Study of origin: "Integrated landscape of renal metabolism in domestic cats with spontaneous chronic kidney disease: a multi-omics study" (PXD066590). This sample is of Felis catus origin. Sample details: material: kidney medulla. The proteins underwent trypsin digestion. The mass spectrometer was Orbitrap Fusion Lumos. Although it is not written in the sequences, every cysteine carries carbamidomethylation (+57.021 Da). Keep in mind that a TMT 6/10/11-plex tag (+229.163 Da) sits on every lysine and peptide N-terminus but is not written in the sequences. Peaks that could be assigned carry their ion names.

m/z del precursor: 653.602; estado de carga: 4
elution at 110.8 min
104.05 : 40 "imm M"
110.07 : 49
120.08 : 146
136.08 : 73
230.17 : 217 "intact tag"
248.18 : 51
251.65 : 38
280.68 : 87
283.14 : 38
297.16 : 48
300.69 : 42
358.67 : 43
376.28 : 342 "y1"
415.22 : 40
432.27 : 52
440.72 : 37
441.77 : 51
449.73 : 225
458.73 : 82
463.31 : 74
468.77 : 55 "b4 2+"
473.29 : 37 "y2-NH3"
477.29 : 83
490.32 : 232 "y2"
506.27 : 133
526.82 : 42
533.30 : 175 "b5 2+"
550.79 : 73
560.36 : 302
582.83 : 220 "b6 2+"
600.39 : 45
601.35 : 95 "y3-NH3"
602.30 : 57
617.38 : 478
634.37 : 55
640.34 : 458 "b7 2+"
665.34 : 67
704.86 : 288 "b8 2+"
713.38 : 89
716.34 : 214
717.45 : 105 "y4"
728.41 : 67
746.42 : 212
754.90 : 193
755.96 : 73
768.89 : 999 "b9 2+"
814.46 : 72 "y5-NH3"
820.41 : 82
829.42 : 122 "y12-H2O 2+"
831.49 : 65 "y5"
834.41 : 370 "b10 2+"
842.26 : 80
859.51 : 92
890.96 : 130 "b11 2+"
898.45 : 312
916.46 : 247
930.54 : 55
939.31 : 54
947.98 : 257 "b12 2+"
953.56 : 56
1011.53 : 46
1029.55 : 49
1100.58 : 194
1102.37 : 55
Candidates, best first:
#1 MSMKEVDEQMLNVQNK 99%
Elemental formula: C102[13C]12H194N25[15N]3O34S3 | Calculated monoisotopic mass: 2610.3788 Da | Share of listed intensity explained: 48% | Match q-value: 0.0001 | Measured neutral mass: 2610.379 Da